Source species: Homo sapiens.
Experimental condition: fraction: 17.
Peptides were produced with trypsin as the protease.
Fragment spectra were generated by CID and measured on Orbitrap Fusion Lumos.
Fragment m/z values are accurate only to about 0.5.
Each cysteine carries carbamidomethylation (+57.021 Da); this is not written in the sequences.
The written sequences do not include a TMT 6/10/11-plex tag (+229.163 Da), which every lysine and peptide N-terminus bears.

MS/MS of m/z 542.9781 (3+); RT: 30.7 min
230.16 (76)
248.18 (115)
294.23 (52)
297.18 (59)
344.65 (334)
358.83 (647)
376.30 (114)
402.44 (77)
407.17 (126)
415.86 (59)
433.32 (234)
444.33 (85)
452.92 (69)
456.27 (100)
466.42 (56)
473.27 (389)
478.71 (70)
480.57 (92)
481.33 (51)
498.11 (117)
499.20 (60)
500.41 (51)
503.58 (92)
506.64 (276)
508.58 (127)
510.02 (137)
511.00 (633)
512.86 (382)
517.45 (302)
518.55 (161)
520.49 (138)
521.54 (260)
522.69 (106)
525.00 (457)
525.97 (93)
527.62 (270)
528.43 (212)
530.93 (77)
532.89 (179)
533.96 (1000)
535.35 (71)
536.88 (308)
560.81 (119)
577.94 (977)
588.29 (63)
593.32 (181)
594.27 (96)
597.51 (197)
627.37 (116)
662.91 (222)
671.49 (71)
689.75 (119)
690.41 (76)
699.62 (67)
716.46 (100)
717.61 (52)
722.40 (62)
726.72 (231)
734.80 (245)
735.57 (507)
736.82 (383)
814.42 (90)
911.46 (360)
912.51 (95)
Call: KEPPEDVAQR
Estimated probability: 0.99
Alternatives: none
Mods: only the fixed ones; Molecular formula: C65[13C]8H121N17[15N]2O22; Calculated monoisotopic mass: 1625.9143 Da; Precursor error: -1.1 ppm; Cleavages seen: 7 of 9; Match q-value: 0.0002; Source protein: tRNA (guanine(26)-N(2))-dimethyltransferase (TRMT1, Q9NXH9); Organism: Homo sapiens; Precursor neutral mass: 1625.912 Da
Explained peaks: b6 2+ (577.94), b2 2+ (358.83), y4 (473.27), y8 (911.46), precursor-H2O 3+ (536.88), b8 2+ (662.91), b5 2+ (520.49), b7 2+ (627.37), b2 (716.46), y8 iso1 (912.51), y7 (814.42), y5 (588.29), b1 2+ (294.23), b2 iso1 (717.61)